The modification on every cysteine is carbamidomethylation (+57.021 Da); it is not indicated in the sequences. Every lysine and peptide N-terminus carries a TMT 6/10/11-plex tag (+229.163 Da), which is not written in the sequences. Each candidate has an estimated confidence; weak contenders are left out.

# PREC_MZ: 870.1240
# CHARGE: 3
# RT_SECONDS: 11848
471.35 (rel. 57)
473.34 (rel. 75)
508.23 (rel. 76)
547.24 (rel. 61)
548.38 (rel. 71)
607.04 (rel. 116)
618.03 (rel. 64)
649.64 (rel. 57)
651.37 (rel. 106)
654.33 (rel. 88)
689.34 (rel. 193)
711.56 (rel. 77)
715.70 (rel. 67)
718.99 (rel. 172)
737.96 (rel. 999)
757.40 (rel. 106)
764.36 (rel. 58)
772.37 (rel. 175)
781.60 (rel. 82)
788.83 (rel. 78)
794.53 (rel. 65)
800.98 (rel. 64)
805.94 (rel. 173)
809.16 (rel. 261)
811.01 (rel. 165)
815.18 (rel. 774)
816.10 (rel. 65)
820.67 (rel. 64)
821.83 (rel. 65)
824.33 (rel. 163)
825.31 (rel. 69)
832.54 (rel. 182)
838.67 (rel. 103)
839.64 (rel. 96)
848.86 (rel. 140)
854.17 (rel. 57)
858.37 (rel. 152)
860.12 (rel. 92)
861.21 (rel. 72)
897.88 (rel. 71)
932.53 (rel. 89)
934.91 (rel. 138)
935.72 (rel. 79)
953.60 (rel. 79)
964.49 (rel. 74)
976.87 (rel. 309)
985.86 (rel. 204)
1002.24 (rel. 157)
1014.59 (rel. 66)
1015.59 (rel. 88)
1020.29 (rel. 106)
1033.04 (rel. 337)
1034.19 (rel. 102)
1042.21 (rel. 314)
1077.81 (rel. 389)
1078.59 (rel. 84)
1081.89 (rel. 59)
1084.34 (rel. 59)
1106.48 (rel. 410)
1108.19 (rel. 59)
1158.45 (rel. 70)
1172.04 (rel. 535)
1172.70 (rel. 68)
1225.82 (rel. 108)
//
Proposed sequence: LGQHVPTLHPTSEELTIAGMTF 50%
Interpreted peaks: 508.23 y(5)-H2O | 607.04 b(9) 2+ | 718.99 b(18) 3+ | 737.96 b(19) 3+ | 764.36 b(5) | 781.60 b(20) 3+ | 815.18 b(21) 3+ or y(15)-H2O 2+ | 824.33 y(15) 2+ | 934.91 b(15) 2+ | 964.49 y(9)-H2O | 985.86 b(16) 2+ | 1033.04 b(17)-H2O 2+ | 1042.21 b(17) 2+ | 1077.81 b(18) 2+ | 1106.48 b(19) 2+ | 1172.04 b(20) 2+

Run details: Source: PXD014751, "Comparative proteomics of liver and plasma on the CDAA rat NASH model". Source species: Rattus norvegicus. Conditions of this sample: strain: Han Wistar (RjHan:WI); time: 12 weeks on diet; diet: CDAA and CSAA animals mixed in one TMT plex. Protein cleavage by trypsin. These are CID spectra acquired on Orbitrap Fusion Lumos. Fragment tolerance: 0.5 m/z.